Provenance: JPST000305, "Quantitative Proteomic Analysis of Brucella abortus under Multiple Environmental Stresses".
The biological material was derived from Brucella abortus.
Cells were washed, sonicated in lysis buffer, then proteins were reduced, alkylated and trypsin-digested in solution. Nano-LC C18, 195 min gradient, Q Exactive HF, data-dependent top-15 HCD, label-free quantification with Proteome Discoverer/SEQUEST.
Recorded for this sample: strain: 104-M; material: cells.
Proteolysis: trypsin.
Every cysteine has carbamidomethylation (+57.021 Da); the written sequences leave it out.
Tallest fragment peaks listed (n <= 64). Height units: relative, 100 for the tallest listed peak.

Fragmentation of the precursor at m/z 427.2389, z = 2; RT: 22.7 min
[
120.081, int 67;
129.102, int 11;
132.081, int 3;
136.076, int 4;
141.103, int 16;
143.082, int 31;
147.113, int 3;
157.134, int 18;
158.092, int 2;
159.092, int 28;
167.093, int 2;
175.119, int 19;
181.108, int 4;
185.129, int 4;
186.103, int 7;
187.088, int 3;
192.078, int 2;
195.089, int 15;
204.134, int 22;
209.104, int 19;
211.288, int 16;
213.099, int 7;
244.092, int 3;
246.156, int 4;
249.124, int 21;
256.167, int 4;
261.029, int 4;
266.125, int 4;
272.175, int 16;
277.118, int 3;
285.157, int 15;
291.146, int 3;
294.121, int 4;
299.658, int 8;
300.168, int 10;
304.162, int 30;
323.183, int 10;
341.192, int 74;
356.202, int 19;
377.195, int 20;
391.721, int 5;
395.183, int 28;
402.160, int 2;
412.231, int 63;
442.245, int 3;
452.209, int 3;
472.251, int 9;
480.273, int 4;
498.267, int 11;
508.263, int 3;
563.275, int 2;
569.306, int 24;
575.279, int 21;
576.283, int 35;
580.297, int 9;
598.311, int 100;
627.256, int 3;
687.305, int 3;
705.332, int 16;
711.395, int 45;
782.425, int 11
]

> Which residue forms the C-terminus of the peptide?
That is lysine (K).

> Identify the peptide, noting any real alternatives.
{"AALWAHGK": 0.99}

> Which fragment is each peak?
m/z 129.102: y1-H2O
m/z 143.082: b2
m/z 147.113: y1
m/z 157.134: int(AL-CO)
m/z 159.092: imm. W
m/z 167.093: int(HG-CO)
m/z 181.108: int(AH-CO)
m/z 185.129: int(AL)
m/z 195.089: int(HG)
m/z 204.134: y2
m/z 209.104: int(AH)
m/z 256.167: b3
m/z 266.125: int(AHG)
m/z 291.146: y5-NH3(2+)
m/z 299.658: y5(2+)
m/z 323.183: y3-H2O
m/z 341.192: y3
m/z 356.202: y6(2+)
m/z 391.721: y7(2+)
m/z 395.183: int(WAH)
m/z 412.231: y4
m/z 442.245: b4
m/z 598.311: y5
m/z 711.395: y6
m/z 782.425: y7

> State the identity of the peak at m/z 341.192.
Peak m/z 341.192 -> y3: the last 3 residues (HGK), charge 1+.

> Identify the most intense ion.
The signal at m/z 598.311 is annotated y5: the last 5 residues (WAHGK), charge 1+.

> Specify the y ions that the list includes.
y1, y2, y3, y4, y5, y6 and y7.